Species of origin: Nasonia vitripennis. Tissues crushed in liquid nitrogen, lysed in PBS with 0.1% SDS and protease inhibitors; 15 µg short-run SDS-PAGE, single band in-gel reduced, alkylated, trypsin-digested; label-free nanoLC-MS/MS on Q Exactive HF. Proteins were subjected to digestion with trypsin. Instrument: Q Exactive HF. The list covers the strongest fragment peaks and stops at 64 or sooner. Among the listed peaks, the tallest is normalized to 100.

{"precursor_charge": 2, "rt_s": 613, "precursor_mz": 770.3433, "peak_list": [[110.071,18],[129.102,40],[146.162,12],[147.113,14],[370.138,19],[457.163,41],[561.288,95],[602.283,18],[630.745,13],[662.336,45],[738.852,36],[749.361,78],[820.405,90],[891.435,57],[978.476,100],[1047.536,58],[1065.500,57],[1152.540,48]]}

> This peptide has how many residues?
Number of residues: 16.

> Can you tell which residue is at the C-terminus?
Lysine (K).

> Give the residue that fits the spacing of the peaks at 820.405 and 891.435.
The distance between the peaks is 71.030, which fits the residue mass of alanine (A), 71.037.

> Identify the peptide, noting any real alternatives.
EGSNSSSAASTPTSEK, very high

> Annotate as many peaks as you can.
- y1-H2O, 129.102
- y1, 147.113
- b4-H2O, 370.138
- b5-H2O, 457.163
- y5, 561.288
- y6, 662.336
- y7, 749.361
- y8, 820.405
- y9, 891.435
- y10, 978.476
- y11, 1065.500
- y12, 1152.540